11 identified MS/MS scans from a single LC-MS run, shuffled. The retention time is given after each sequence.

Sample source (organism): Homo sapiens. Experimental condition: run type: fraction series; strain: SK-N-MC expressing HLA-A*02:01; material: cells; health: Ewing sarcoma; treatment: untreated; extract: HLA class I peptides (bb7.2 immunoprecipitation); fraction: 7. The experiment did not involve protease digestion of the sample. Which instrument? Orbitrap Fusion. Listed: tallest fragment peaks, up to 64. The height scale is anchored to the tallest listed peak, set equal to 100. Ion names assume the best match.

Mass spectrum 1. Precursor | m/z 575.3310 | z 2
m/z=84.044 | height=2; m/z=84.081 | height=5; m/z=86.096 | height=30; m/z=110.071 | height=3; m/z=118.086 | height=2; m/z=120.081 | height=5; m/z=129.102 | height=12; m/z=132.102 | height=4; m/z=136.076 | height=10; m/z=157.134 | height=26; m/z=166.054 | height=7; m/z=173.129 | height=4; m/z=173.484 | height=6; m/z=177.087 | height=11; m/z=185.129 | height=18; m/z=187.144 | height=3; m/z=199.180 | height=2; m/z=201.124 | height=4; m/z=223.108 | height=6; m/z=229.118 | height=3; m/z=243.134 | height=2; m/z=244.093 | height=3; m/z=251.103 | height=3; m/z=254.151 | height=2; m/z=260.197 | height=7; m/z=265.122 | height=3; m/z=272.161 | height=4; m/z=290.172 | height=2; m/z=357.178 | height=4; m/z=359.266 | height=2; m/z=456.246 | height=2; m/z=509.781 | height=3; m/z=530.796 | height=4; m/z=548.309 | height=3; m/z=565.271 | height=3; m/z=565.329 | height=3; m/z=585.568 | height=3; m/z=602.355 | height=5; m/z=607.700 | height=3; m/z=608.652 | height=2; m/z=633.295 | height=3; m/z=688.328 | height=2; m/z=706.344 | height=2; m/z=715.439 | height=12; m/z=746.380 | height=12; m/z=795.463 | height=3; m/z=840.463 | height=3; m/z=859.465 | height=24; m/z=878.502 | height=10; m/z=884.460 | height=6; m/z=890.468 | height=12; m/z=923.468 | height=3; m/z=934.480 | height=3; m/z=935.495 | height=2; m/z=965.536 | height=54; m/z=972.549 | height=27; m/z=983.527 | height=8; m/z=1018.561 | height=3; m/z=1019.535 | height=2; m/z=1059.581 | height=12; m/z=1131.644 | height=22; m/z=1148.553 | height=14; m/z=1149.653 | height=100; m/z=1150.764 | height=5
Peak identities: y1 132.102; y2 260.197; y3 359.266; y5 602.355; y6 715.439; y7 878.502; y8 965.536; b2 185.129; b3 272.161; b5 548.309; b8 890.468; b9 1018.561; b9²⁺ 509.781; b3-H2O 254.151; a2 157.134; p 1149.653; LDQ internal 357.178; LDQV internal 456.246; imm Q-NH3 84.044; imm K-NH3 84.081; imm L/I 86.096; imm Y 136.076
Assignment: ALSYLDQVKL
Confidence in the match: 0.99
Alternatives: none close
Eluted at 76.2 min

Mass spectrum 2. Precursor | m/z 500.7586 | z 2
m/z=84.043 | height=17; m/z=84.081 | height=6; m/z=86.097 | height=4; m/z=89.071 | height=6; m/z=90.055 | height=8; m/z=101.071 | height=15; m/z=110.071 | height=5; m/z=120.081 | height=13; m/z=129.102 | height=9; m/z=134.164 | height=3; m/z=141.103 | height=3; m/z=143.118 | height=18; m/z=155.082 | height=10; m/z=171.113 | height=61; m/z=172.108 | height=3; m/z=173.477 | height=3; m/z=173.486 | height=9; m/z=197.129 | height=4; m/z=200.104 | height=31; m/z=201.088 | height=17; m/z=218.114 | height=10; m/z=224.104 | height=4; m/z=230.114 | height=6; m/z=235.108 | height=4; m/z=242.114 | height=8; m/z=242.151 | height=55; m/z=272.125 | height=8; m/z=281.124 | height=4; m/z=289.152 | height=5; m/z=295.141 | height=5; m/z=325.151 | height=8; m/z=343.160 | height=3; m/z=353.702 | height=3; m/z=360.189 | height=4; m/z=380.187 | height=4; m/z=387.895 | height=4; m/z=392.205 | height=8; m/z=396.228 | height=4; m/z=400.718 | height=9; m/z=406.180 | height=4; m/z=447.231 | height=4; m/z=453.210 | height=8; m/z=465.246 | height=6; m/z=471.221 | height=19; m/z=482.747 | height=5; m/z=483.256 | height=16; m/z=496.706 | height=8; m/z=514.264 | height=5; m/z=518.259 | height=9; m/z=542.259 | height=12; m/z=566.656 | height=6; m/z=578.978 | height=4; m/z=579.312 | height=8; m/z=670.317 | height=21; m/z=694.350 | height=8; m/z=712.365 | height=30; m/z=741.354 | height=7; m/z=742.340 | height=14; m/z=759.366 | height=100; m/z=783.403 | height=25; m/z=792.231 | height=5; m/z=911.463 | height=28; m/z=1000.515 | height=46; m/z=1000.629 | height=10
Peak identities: y1 90.055; y2 218.114; y3 289.152; y5 518.259; y8 759.366; b2 171.113; b3 242.151; b5 396.228; b6 483.256; b8 712.365; b9 783.403; b10 911.463; y2-H2O 200.104; y2-NH3 201.088; y3-NH3 272.125; y8-H2O 741.354; y8-NH3 742.340; b6-H2O 465.246; b8-H2O 694.350; a2 143.118; p 1000.515; PG internal 155.082; PGS-H2O internal 224.104; TQ internal 230.114; PGS internal 242.114; PGST internal 343.160; PGSTQ internal 471.221; PGSTQA internal 542.259; imm Q-NH3 84.043; imm Q 101.071
Assignment: VAAPGSTQAQA
Confidence in the match: 0.99
Alternatives: none close
Eluted at 27.1 min

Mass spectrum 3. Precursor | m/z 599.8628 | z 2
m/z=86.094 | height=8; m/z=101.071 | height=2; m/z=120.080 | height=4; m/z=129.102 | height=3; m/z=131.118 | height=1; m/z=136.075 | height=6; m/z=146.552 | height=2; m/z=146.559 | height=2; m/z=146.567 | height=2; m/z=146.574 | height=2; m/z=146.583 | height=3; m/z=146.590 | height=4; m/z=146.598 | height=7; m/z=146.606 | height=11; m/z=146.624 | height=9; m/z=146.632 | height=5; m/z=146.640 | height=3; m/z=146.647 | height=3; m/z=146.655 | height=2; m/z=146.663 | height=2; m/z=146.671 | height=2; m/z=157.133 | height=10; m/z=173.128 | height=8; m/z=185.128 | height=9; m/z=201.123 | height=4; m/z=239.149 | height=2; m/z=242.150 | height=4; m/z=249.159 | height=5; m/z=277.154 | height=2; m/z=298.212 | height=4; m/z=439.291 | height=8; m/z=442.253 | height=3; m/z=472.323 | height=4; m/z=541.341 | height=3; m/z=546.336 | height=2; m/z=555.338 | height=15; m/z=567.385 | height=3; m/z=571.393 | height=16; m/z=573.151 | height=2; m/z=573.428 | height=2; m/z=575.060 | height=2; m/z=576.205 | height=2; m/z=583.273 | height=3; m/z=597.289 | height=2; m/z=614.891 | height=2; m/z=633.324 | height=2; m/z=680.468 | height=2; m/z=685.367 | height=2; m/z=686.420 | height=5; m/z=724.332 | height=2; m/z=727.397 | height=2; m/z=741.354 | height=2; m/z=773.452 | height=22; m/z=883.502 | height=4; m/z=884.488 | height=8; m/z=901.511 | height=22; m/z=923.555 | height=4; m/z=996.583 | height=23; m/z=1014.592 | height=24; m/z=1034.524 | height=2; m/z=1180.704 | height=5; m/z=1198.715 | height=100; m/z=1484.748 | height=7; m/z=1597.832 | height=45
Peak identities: y4 472.323; y5 571.393; y6 686.420; y7 773.452; y8 901.511; y9 1014.592; b2 185.128; b3 298.212; b7 727.397; b8 883.502; b8²⁺ 442.253; b9 996.583; b10²⁺ 555.338; y8-NH3 884.488; b10-H2O²⁺ 546.336; a2 157.133; p 1198.715; imm Q 101.071
Assignment: ALLQSDVRLLA
Confidence in the match: 0.99
Alternatives: none close
Eluted at 76.5 min

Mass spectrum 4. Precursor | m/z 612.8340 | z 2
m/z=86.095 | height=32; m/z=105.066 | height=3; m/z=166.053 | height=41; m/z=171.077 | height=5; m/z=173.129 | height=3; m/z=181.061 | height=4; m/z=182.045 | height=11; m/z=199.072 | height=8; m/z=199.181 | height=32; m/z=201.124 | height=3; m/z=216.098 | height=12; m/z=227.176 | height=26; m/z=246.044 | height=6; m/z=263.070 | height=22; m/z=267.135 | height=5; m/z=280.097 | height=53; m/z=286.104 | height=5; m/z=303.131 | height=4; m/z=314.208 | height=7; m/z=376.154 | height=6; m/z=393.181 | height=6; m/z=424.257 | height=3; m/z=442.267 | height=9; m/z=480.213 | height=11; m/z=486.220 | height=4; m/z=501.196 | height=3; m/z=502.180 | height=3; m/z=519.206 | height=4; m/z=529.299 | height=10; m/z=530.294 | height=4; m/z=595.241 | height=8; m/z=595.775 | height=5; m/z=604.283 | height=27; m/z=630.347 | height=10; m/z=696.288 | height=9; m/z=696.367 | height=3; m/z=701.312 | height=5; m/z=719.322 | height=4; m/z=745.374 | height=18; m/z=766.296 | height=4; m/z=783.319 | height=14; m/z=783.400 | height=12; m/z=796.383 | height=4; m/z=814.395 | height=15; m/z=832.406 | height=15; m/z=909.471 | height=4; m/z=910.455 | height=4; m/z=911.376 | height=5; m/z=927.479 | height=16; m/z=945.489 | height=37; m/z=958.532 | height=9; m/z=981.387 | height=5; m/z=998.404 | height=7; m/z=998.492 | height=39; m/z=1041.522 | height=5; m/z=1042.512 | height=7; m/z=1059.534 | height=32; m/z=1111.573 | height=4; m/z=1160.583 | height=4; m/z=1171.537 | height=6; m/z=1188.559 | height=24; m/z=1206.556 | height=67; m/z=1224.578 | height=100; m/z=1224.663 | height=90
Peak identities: y2 267.135; y6 696.367; y7 783.400; y9 998.492; y10 1111.573; b2 227.176; b3 314.208; b4 442.267; b5 529.299; b6 630.347; b9 958.532; b10²⁺ 530.294; b4-H2O 424.257; a2 199.181; p 1224.663; SQS internal 303.131; imm L/I 86.095
Assignment: LLSQSTRTATF
Confidence in the match: 0.99
Alternatives: none close
Eluted at 47.7 min

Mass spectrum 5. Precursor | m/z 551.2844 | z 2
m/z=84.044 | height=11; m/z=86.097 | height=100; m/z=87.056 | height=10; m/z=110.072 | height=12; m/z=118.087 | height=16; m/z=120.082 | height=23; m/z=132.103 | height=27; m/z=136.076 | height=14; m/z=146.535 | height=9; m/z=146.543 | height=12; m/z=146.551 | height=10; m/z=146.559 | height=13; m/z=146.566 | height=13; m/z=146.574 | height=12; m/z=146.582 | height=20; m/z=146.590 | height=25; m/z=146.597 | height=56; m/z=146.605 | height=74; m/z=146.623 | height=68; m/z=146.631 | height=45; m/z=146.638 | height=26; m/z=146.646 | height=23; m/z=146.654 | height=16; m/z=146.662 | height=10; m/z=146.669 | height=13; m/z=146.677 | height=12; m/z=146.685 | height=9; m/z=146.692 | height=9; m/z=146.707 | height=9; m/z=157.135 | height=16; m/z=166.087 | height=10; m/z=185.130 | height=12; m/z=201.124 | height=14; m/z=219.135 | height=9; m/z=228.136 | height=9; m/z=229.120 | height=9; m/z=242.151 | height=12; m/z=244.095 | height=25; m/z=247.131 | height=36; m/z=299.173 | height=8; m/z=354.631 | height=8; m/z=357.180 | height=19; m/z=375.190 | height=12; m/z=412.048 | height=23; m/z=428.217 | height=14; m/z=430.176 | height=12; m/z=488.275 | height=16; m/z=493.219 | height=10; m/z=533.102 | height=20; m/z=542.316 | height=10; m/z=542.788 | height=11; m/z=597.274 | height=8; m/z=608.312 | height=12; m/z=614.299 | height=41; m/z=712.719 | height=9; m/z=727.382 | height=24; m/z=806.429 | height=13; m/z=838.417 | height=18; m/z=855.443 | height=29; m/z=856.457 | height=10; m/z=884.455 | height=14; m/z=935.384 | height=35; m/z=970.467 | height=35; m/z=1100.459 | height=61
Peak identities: y1 132.103; y2 247.131; y3 375.190; y4 488.275; b2 185.130; b3 299.173; b4 428.217; b5 614.299; b6 727.382; b7 855.443; b8 970.467; y2-H2O 229.120; y3-H2O 357.180; b5-NH3 597.274; b7-NH3 838.417; a2 157.135; NEW internal 430.176; imm E-H2O 84.044; imm L/I 86.097; imm N 87.056
Assignment: ALNEWLQDI
Confidence in the match: 0.99
Alternatives: none close
Eluted at 103.2 min

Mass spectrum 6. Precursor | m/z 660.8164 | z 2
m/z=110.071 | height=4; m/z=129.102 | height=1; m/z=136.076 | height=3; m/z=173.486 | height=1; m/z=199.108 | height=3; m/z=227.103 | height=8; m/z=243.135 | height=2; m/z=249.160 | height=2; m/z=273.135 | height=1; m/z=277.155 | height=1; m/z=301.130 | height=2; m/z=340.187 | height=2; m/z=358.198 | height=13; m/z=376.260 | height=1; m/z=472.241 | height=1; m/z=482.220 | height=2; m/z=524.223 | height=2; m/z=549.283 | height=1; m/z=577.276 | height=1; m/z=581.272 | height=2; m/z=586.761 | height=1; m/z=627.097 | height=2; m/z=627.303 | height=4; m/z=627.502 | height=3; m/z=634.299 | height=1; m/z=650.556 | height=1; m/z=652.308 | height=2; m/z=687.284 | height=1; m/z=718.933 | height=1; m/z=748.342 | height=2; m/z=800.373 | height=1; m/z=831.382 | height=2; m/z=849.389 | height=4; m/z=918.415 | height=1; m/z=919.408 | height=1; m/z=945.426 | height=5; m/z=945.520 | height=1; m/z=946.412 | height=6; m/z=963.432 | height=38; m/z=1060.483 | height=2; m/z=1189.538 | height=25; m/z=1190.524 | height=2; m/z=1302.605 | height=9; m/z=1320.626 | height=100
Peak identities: y3 358.198; y4 472.241; b2 277.155; b4 577.276; b5 634.299; b6 748.342; b7 849.389; b8 963.432; b8²⁺ 482.220; b9 1060.483; b10 1189.538; y2-H2O 243.135; y3-H2O 340.187; b7-H2O 831.382; b8-H2O 945.426; b8-NH3 946.412; a2 249.160; a4 549.283; p-NH3²⁺ 652.308; p 1320.626; PE-CO internal 199.108; PE internal 227.103; YH-CO internal 273.135; YH internal 301.130; imm H 110.071; imm Y 136.076
Assignment: YLYHGNTNPEL
Confidence in the match: 0.99
Alternatives: none close
Eluted at 50.6 min

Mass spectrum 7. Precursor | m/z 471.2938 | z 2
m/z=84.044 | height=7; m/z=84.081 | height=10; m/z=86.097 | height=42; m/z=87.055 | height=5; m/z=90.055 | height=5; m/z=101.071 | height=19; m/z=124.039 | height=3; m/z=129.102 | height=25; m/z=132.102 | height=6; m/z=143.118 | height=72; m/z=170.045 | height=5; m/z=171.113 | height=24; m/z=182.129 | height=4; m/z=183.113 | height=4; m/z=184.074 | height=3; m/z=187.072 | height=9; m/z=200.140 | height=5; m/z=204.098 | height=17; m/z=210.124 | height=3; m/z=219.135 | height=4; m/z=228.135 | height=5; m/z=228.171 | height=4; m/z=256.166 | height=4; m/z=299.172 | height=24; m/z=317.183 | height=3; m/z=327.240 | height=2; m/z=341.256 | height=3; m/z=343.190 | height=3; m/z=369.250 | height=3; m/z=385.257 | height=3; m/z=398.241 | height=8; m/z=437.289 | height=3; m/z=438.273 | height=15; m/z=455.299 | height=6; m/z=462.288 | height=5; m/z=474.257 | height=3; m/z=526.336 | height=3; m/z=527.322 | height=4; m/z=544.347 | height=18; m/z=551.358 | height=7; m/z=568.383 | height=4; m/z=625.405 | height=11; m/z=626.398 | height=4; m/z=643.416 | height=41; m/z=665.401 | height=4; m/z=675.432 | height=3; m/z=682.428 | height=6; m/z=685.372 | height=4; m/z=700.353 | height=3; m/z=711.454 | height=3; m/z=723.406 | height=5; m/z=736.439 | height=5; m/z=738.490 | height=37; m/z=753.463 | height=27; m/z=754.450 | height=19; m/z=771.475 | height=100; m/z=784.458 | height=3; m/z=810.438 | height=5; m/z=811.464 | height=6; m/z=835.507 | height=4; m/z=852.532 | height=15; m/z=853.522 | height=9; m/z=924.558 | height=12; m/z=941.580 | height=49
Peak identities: y1 90.055; y2 204.098; y3 317.183; y5 544.347; y6 643.416; y7 771.475; b2 171.113; b3 299.172; b4 398.241; b5 526.336; b6 625.405; b7 738.490; b8 852.532; y2-NH3 187.072; y5-NH3 527.322; y7-NH3 754.450; b8-NH3 835.507; a2 143.118; p-H2O²⁺ 462.288; p 941.580; QV-CO internal 200.140; QV internal 228.135; VK internal 228.171; VKV internal 327.240; KVI internal 341.256; QVKV internal 455.299; imm Q-NH3 84.044; imm K-NH3 84.081; imm L/I 86.097; imm N 87.055; imm Q 101.071
Assignment: GIQVKVINA
Confidence in the match: 0.99
Alternatives: none close
Probable second peptide in the scan: KLPEPSASL, charge 2, m/z 471.27; its peaks: y1 132.102; y2 219.135; y5 474.257; y7 700.353; b7 723.406; b8 810.438
Eluted at 49.5 min

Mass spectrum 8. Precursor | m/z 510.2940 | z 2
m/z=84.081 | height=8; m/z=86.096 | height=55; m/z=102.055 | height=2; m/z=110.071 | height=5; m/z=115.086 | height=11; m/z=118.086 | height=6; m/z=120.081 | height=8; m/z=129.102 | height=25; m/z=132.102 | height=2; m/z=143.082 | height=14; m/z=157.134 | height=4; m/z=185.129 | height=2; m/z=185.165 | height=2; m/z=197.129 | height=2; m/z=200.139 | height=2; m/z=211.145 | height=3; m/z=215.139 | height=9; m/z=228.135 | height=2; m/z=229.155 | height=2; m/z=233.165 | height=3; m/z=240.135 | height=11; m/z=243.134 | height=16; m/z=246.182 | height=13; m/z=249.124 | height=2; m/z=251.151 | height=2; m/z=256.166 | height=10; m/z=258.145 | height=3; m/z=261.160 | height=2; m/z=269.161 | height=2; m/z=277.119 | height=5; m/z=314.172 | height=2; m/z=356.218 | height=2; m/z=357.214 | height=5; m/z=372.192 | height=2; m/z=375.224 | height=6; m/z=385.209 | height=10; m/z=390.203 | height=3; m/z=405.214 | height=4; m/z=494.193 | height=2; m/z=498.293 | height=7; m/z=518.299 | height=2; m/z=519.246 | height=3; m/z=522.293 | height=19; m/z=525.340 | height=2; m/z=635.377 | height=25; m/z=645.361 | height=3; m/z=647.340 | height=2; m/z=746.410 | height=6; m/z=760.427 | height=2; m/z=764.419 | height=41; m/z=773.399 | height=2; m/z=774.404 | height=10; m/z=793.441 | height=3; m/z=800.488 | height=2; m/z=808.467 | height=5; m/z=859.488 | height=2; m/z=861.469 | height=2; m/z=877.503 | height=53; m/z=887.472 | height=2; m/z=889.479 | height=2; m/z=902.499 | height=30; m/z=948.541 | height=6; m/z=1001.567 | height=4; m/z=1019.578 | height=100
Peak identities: y1 118.086; y2 246.182; y3 375.224; y4 522.293; y5 635.377; y6 764.419; y7 877.503; y8 948.541; b2 143.082; b3 256.166; b4 385.209; b5 498.293; b6 645.361; b7 774.404; b8 902.499; y2-NH3 229.155; y3-H2O 357.214; y6-H2O 746.410; y7-H2O 859.488; a2 115.086; p 1019.578; AI-CO internal 157.134; AI internal 185.129; IE-CO internal 215.139; IF-CO internal 233.165; EK-H2O internal 240.135; IE internal 243.134; FE-CO internal 249.124; EK internal 258.145; IF internal 261.160; FE internal 277.119; AIE internal 314.172; IEI internal 356.218; EIF-H2O internal 372.192; EIF internal 390.203; FEK internal 405.214; IFEK internal 518.299; EIFE internal 519.246; imm K-NH3 84.081; imm L/I 86.096; imm E 102.055; imm F 120.081
Assignment: AAIEIFEKV
Confidence in the match: 0.99
Alternatives: none close
Eluted at 72.3 min

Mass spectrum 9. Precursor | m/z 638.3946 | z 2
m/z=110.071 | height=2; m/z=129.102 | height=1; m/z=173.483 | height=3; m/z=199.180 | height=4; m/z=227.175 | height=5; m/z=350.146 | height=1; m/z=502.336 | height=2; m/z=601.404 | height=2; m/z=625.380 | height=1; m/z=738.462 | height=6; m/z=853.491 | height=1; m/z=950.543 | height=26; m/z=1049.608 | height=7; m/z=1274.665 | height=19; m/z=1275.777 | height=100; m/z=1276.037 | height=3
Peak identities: y4 502.336; y5 601.404; y6 738.462; y7 853.491; y8 950.543; y9 1049.608; b2 227.175; a2 199.180; p 1275.777; PDH internal 350.146; imm H 110.071
Assignment: LLVPDHVITRL
Confidence in the match: 0.99
Alternatives: none close
Eluted at 69.6 min

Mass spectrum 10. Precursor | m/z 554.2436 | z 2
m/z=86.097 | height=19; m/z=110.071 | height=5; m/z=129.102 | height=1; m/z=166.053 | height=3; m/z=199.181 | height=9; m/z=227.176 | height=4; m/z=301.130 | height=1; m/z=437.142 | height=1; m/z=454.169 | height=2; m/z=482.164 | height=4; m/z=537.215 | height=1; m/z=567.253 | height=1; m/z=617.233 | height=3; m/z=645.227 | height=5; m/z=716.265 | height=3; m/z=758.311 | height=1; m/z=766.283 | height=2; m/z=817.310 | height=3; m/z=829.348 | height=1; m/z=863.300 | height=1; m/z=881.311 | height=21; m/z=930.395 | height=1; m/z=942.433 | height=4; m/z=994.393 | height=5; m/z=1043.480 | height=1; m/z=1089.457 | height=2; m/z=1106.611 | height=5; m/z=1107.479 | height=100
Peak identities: y1 166.053; y4 537.215; y6 766.283; y7 881.311; y8 994.393; b2 227.176; b8 942.433; y7-CH4SO 817.310; y7-H2O 863.300; y8-CH4SO 930.395; a2 199.181; p 1107.479; DNDH internal 482.164; imm L/I 86.097; imm H 110.071
Assignment: LLDNDHYAM(ox)
Confidence in the match: 0.99
Alternatives: none close
Eluted at 37.5 min

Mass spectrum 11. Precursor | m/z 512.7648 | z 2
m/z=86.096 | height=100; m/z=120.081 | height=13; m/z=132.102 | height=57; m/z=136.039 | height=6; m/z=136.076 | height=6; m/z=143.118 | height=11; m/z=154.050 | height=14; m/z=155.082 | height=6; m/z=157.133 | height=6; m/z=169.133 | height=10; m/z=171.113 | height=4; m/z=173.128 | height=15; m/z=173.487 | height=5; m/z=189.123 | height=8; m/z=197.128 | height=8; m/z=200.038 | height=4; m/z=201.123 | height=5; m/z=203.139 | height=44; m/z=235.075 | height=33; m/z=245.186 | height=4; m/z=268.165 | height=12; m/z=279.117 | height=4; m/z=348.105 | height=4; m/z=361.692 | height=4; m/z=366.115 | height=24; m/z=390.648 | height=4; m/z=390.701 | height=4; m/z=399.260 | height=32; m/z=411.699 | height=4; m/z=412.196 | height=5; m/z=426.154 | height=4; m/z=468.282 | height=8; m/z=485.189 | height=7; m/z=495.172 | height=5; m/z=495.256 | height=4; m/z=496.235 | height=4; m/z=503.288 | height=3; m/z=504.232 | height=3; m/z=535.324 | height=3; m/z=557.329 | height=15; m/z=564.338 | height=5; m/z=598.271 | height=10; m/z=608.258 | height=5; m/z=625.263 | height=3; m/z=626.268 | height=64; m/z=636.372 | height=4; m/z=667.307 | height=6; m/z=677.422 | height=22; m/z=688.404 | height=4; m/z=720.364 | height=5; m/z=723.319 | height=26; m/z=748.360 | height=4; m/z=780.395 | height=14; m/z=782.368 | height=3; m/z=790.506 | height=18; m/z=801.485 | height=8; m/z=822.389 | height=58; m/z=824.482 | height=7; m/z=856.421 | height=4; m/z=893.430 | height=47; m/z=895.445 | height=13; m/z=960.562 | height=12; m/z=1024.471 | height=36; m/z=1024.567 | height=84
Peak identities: y1 132.102; y2 203.139; y4 399.260; b2 235.075; b3 366.115; b5 626.268; b6 723.319; b7 822.389; b8 893.430; b3-H2O 348.105; b4-H2O 495.172; b5-H2O 608.258; a5 598.271; VA-CO internal 143.118; PV-CO internal 169.133; VA internal 171.113; PV internal 197.128; PVA internal 268.165; MF internal 279.117; M(ox)MF internal 426.154; imm L/I 86.096; imm F 120.081
Assignment: SM(ox)MFIPVAL
Confidence in the match: 0.95
Alternatives: none close
Eluted at 104.5 min